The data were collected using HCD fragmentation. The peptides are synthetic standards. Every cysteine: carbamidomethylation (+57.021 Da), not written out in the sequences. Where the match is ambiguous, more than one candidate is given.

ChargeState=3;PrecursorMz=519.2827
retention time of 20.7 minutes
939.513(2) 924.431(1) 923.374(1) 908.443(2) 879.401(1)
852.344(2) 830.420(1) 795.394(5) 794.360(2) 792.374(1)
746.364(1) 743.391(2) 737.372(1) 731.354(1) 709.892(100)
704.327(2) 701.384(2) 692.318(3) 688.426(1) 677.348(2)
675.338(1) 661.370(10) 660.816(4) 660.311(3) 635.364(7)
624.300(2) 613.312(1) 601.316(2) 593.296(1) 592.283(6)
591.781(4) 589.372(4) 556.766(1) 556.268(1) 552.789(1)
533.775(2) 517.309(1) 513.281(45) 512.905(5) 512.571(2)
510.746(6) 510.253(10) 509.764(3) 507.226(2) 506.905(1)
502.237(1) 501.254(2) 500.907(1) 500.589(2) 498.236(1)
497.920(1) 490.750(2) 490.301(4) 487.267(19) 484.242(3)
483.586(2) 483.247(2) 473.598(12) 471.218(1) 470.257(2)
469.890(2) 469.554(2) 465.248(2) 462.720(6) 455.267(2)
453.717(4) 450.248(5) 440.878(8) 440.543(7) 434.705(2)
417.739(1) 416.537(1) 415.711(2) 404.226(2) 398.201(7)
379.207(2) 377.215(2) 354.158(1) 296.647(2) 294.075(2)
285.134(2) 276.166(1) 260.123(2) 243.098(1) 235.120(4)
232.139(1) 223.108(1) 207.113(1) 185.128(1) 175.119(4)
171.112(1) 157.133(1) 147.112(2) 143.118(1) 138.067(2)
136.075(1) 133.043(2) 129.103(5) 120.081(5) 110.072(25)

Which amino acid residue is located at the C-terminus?
Arginine, symbol R.

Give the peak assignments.
175.119: y1 | 276.166: y2 | 377.215: y3 | 490.301: y4 | 589.372: y5 | 688.426: y6 | 661.370: y11^2 | 709.892: y12^2 | 473.598: y12^3 | 235.120: b2 | 434.705: b7^2 | 484.242: b8^2 | 533.775: b9^2 | 701.384: y12-17^2 | 513.281: p-18^3 | 110.072: imm(H) | 136.075: imm(Y)

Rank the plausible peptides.
* HPYRQGEVVLTTR (very strong, 99%)